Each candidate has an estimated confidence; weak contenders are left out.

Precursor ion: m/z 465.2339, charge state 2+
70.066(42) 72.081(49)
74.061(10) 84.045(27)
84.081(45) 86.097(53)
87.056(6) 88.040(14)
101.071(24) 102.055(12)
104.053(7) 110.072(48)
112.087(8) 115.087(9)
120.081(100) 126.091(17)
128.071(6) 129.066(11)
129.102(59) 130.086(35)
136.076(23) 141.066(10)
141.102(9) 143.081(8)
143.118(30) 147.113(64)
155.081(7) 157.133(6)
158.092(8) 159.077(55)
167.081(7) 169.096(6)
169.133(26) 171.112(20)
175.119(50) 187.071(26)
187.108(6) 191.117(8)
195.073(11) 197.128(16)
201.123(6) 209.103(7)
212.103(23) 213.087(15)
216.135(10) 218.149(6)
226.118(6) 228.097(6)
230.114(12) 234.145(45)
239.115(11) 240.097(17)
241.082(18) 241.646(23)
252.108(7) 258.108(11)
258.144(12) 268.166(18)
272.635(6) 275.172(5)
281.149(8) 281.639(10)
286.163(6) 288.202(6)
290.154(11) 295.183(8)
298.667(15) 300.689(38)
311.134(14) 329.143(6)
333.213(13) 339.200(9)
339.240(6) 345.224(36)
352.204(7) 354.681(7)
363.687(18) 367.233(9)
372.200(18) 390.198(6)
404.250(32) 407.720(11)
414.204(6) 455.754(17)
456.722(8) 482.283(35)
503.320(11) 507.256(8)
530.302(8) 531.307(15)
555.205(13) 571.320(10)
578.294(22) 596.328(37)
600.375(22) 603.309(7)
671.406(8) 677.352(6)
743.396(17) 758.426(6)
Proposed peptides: {"DAFNHGIR": "99%"}
PTMs: none
Calculated monoisotopic mass: 928.4515 Da
Precursor error: +1.9 ppm
Share of listed intensity explained: 34%
Cleavages seen: 7 of 7
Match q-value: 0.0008
Protein: Zinc finger DHHC domain-containing protein 4 (dhhc-4, Q8I0G4)
Residues: 286-293
What each peak is: 175.119 y1, 288.202 y2, 345.224 y3, 482.283 y4, 241.646 y4++, 596.328 y5, 298.667 y5++, 743.396 y6, 372.200 y6++, 407.720 y7++, 187.071 b2, 158.092 y1-NH3, 290.154 y5-NH3++, 363.687 y6-NH3++, 88.040 a1, 159.077 a2, 456.722 prec-NH3++, 86.097 imm. L/I, 87.056 imm. N, 110.072 imm. H, 112.087 imm. R-NH3, 120.081 imm. F
Probably co-isolated: QEAPVAVSK (2+), giving 147.113 y1, 234.145 y2, 258.108 b2, 329.143 b3, 333.213 y3, 404.250 y4, 503.320 y5, 600.375 y6, 671.406 y7

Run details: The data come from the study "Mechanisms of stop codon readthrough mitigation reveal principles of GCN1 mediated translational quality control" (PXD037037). The study covers Caenorhabditis elegans and Homo sapiens. Proteolytic enzyme: trypsin. The measurements used Q Exactive HF as the mass spectrometer and HCD for fragmentation.